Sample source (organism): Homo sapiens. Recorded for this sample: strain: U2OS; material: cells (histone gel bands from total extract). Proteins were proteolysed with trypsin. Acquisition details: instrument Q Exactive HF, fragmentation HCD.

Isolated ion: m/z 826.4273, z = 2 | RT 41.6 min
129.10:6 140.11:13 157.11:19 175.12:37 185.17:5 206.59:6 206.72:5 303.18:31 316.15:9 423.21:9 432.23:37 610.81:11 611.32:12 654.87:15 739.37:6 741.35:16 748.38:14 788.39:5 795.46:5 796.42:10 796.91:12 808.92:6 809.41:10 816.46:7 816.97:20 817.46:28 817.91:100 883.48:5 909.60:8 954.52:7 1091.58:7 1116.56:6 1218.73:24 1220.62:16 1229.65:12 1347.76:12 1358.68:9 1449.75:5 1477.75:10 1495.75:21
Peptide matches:
- RHELYK(+56.03)AHEWAR	0.90
PTMs: propionylation on K6
Molecular formula: C75H110N24O19
Calculated monoisotopic mass: 1650.8379 Da
Precursor error: +1.3 ppm
Cleavages seen: 9 of 11
Protein's organism: Homo sapiens
Precursor neutral mass: 1650.840 Da
Explained peaks:
175.12: y(1)
1116.56: y(8)
1229.65: y(9)
1358.68: y(10)
1495.75: y(11)
748.38: y(11) 2+
423.21: b(3)
883.48: b(6)
954.52: b(7)
1091.58: b(8)
1220.62: b(9)
610.81: b(9) 2+
1477.75: b(11)
739.37: b(11) 2+
157.11: y(1)-H2O
1449.75: a(11)
817.91: parent-NH3 2+
611.32: b(9) 2+ 13C